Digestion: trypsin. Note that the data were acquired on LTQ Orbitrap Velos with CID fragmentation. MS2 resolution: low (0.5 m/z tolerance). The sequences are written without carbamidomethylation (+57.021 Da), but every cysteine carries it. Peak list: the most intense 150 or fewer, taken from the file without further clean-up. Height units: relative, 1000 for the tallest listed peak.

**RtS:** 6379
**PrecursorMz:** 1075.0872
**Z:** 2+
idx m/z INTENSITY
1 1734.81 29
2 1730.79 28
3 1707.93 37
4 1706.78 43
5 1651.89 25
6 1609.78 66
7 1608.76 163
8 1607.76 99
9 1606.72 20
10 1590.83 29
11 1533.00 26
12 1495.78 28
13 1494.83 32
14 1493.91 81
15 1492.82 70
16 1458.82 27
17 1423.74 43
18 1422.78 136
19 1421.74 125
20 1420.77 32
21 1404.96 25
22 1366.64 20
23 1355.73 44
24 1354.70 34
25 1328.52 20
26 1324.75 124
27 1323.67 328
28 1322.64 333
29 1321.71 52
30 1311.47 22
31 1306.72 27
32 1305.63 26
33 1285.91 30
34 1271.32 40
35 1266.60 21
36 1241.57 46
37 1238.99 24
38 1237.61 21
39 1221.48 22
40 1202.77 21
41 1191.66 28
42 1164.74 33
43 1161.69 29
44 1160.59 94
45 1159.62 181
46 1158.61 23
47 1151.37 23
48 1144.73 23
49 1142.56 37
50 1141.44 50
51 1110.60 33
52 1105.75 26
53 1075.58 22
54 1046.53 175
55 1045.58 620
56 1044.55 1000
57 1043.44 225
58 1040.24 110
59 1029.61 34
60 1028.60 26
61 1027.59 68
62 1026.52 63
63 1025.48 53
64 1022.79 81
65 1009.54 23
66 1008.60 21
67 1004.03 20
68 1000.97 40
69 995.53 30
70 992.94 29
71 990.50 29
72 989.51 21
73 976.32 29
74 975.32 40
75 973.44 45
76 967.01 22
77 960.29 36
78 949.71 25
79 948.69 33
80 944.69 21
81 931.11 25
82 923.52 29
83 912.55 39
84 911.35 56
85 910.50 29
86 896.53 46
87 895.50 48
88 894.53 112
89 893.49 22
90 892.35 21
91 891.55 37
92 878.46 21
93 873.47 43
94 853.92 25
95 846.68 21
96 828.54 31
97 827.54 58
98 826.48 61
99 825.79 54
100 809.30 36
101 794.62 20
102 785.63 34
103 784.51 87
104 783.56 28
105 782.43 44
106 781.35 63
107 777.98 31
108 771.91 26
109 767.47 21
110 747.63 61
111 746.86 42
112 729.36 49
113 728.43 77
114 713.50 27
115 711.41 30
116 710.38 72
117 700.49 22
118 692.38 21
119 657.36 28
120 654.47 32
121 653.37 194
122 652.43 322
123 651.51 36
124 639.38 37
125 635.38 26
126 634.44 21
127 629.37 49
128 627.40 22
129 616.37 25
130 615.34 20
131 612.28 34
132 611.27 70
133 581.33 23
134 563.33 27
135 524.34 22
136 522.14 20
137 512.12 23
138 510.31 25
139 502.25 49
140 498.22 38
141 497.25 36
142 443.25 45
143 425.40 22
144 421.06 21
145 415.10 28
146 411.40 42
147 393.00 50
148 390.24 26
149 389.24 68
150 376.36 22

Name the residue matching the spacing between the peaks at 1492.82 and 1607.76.
With a residue mass of 115.03, aspartate (D) matches the gap of 114.94.

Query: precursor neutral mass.
It comes to 2148.160 Da, via (m/z − 1.00728) × 2.

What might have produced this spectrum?
#1 VTELVDAVYDPYK[Label:2H(4)]PYQLK[Label:2H(4)] (confidence 99%)

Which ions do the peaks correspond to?
ion	m/z
y5	652.43
y6	784.51
y8	1044.55
y9	1159.62
y10	1322.64
y11	1421.74
y12	1492.82
y13	1607.76
b4	443.25
b6	657.36
b7	728.43
b9	990.50
y6-NH3	767.47
y8-NH3	1027.59
y10-NH3	1305.63
y13-NH3	1590.83
b5-H2O	524.34
b6-H2O	639.38
b7-H2O	710.38
b8-H2O	809.30
a6	629.37
y6 13C	785.63
y8-NH3 13C	1028.60
y8 13C	1045.58
y9 13C	1160.59
y10 13C	1323.67
y11 13C	1422.78

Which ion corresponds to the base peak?
The peak at m/z 1044.55 is y8: the last 8 residues (PYKPYQLK), charge 1+.

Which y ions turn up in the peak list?
y5, y6, y8, y9, y10, y11, y12 and y13.